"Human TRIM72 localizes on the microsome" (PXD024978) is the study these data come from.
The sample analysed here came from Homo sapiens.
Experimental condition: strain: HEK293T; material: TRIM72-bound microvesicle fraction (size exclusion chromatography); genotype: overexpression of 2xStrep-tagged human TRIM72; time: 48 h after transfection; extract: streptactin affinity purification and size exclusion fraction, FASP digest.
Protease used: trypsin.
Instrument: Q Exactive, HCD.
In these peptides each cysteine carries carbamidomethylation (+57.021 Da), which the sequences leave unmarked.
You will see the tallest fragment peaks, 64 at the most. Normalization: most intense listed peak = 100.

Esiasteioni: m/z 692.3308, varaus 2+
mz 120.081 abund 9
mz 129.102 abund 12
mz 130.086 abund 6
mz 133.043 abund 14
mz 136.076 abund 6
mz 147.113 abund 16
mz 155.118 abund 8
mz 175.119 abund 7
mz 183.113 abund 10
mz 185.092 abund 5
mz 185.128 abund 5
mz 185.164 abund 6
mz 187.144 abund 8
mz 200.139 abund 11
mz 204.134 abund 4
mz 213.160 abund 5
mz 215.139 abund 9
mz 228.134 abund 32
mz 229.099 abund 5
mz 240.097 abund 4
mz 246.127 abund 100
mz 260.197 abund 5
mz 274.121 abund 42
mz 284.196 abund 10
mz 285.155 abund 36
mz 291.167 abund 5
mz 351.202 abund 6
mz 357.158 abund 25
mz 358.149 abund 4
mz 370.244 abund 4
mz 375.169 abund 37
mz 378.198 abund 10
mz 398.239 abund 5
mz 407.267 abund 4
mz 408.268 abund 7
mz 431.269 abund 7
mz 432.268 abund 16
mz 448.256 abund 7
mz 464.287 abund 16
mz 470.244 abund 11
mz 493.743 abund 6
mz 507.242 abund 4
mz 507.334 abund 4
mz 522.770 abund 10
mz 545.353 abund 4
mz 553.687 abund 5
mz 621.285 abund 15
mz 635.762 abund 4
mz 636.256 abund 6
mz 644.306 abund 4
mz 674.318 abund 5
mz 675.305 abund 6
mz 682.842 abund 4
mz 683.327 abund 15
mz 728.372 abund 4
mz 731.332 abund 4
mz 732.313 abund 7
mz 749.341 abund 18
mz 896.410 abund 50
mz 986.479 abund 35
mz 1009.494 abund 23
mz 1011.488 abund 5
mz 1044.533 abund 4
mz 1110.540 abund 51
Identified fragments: {"147.113": "y1", "291.167": "y3", "378.198": "y4", "507.242": "y5", "621.285": "y6", "749.341": "y7", "896.410": "y8", "1009.494": "y9", "1110.540": "y10", "274.121": "b2", "375.169": "b3", "129.102": "y1-H2O", "130.086": "y1-NH3", "731.332": "y7-H2O", "732.313": "y7-NH3", "357.158": "b3-H2O", "470.244": "b4-H2O", "133.043": "a1", "246.127": "a2", "683.327": "precursor-H2O++", "187.144": "internal LT-CO", "215.139": "internal LT", "120.081": "F immonium"}
Peptide candidates:
1. CLTLFQNESGSK: 99%
Chemical formula: C58H94N16O21S | Mass error: -2.1 ppm | Share of listed intensity explained: 59%